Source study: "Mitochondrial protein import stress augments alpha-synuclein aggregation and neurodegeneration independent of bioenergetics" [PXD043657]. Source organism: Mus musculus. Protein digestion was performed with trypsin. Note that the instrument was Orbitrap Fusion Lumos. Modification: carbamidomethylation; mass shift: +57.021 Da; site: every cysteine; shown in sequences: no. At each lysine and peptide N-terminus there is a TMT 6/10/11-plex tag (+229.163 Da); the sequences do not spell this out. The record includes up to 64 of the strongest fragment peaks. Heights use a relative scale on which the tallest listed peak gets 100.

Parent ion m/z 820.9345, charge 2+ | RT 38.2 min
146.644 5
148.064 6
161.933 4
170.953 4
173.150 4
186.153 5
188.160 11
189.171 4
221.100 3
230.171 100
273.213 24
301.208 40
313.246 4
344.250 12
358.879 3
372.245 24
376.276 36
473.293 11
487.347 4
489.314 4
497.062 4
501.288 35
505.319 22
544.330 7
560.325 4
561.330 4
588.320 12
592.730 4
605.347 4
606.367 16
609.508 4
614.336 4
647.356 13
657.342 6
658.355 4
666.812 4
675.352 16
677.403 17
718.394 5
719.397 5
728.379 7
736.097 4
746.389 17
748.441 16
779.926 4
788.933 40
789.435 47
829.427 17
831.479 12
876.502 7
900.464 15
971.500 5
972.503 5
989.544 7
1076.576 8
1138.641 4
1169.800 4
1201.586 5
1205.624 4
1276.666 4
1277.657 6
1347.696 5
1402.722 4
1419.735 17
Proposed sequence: AAESSAM(+15.99)AATEK
Estimated probability: 0.99
Mods: oxidation on M7
Monoisotopic mass: 1639.8493 Da
Precursor mass error: +3.1 ppm
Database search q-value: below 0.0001
Observed mass: 1639.854 Da
Fragment ions:
- 376.276: y1
- 505.319: y2
- 606.367: y3
- 677.403: y4
- 748.441: y5
- 301.208: b1
- 372.245: b2
- 501.288: b3
- 588.320: b4
- 675.352: b5
- 746.389: b6
- 831.479: y6-CH4SO
- 989.544: y8-CH4SO
- 1076.576: y9-CH4SO
- 1205.624: y10-CH4SO
- 1276.666: y11-CH4SO
- 657.342: b5-H2O
- 728.379: b6-H2O
- 829.427: b7-CH4SO
- 900.464: b8-CH4SO
- 971.500: b9-CH4SO
- 1201.586: b11-CH4SO
- 273.213: a1
- 344.250: a2
- 473.293: a3
- 560.325: a4
- 647.356: a5
- 718.394: a6
- 788.933: prec-CH4SO^2+
- 230.171: intact tag
- 789.435: prec-CH4SO^2+ isotope
- 972.503: b9-CH4SO isotope